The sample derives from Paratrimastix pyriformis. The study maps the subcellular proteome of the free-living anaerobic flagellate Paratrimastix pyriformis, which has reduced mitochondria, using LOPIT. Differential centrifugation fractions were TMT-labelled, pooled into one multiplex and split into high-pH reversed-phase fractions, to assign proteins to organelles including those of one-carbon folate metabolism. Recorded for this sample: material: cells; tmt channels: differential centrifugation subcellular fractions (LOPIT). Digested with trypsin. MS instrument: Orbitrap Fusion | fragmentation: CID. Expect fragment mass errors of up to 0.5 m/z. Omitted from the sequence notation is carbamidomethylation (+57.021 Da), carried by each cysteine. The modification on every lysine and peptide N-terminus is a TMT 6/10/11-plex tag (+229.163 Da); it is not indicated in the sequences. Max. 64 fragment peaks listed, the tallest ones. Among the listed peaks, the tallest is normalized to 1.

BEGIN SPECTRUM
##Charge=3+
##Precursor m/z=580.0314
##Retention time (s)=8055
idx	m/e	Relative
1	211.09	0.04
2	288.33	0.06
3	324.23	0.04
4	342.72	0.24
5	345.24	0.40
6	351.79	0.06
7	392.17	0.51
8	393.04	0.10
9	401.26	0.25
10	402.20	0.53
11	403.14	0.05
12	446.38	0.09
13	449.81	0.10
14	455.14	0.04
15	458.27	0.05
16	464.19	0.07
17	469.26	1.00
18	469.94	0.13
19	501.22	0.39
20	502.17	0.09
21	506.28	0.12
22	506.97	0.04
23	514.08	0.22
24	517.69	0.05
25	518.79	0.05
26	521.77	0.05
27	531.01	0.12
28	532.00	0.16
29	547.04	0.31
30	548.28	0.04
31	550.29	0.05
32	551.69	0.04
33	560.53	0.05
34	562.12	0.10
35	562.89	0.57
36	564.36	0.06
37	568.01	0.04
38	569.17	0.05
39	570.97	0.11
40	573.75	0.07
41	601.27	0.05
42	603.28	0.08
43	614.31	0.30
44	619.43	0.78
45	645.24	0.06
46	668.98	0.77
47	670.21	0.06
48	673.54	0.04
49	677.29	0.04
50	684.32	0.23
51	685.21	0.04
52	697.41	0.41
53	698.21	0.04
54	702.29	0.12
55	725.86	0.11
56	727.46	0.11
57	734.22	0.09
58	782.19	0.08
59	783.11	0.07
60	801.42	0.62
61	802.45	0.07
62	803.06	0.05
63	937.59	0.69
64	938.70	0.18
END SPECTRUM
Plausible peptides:
* QSGVTVPLILVGGIR (0.99)
Elemental formula: C76[13C]4H141N20[15N]O21
Monoisotopic mass: 1737.0715 Da
Precursor error: +0.5 ppm
Share of listed intensity explained: 62%
Bonds covered: 10 of 14
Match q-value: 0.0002
From protein: NADH:flavin oxidoreductase (PAPYR_2387, A0ABQ8UQ89)
Residues: 283-297
Protein's organism: Paratrimastix pyriformis
Order not fixed by the main ion series: Q1-V4, I14-R15
Identified fragments: 288.33 -> y2, 345.24 -> y3, 401.26 -> b6++, 402.20 -> y4, 403.14 -> y4 iso1, 449.81 -> b7++, 469.26 -> y9++, 501.22 -> y5, 506.28 -> b8++, 562.89 -> b9++, 601.27 -> b4, 614.31 -> y6, 668.98 -> b11++, 684.32 -> b5-H2O, 685.21 -> b5-H2O iso1, 697.41 -> b12++, 702.29 -> b5, 725.86 -> b13++, 727.46 -> y7, 801.42 -> b6, 802.45 -> b6 iso1, 937.59 -> y9, 938.70 -> y9 iso1